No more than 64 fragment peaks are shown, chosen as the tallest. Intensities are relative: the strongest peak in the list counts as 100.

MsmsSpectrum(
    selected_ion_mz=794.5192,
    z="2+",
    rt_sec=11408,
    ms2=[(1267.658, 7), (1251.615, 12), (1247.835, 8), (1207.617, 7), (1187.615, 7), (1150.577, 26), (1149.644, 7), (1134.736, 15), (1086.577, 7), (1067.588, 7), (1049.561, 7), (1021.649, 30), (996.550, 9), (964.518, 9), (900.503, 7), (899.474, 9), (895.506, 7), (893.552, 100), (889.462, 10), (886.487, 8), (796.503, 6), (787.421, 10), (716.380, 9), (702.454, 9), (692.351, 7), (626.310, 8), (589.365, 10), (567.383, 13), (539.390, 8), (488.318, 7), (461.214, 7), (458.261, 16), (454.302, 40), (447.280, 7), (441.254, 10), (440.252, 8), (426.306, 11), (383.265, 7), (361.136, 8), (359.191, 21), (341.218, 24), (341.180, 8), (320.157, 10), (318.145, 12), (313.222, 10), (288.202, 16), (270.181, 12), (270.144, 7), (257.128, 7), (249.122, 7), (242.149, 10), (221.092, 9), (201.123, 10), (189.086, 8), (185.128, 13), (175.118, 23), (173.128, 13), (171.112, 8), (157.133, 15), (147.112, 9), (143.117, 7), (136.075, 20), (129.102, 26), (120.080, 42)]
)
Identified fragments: 157.13 is a2, 175.12 is y1, 185.13 is b2, 242.15 is b3, 270.18 is internal LGV, 288.20 is y2, 313.22 is a4, 341.22 is b4, 383.27 is internal LGVL, 426.31 is a5, 447.28 is y9^2, 454.30 is b5, 539.39 is a6, 567.38 is b6, 702.45 is y14^2, 796.50 is y8, 893.55 is y9, 1021.65 is y10, 1134.74 is y11
Sequence: ALGVLIKPPGAGLLIR, 0.99
Theoretical neutral mass: 1587.0236 Da
Neutral mass: 1587.024 Da
Residues the ladder does not order: A1-L2, P9-L14

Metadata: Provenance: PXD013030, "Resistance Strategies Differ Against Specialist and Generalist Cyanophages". Conditions of this sample: organism: Synechococcus; treatment: cyanophage infection. enzyme=trypsin. Fragmentation was carried out by HCD, with Q Exactive as the instrument.